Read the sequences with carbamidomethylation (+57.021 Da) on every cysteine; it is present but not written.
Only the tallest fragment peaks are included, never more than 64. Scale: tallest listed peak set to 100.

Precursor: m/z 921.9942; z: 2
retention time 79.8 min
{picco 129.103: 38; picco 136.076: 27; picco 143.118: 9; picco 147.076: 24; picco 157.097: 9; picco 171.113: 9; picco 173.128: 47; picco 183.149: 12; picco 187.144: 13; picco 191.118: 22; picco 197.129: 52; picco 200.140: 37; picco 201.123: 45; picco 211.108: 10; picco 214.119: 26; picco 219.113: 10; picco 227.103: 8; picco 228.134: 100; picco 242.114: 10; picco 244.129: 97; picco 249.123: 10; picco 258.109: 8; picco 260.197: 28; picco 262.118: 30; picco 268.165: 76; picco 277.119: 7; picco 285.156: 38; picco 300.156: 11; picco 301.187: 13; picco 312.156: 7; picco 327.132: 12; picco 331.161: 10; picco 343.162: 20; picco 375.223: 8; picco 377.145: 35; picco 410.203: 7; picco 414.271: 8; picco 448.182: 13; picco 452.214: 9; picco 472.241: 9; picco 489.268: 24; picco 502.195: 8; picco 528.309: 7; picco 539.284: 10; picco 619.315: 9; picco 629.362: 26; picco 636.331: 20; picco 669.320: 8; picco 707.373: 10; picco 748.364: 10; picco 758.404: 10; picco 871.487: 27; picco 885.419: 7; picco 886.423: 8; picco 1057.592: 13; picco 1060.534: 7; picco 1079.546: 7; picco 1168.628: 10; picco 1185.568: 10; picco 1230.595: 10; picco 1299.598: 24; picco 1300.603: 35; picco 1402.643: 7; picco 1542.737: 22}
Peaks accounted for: y3 +GPK 301.187, y4 +L 414.271, y5 +N 528.309, y6 +T 629.362, y7 +E 758.404, y8 +L 871.487, y10 +SV 1057.592, b2 +VT 201.123, y1-18 129.103, y11-17 1168.628, a2 173.128
Top hit: VTSAEGLQSVLETNLGPK
How sure: 0.90
Molecular formula: C79H135N21O29; Calculated mass: 1841.9735 Da; Mass error: +0.2 ppm; Organism: Saccharomyces cerevisiae; Residues the ladder does not order: V1-T2, S3-Q8, S9-V10, G16-K18

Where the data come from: Taxonomy: Saccharomyces cerevisiae. The sample: medium: YPD. Cleaved with trypsin. Instrument of acquisition: Q Exactive HF.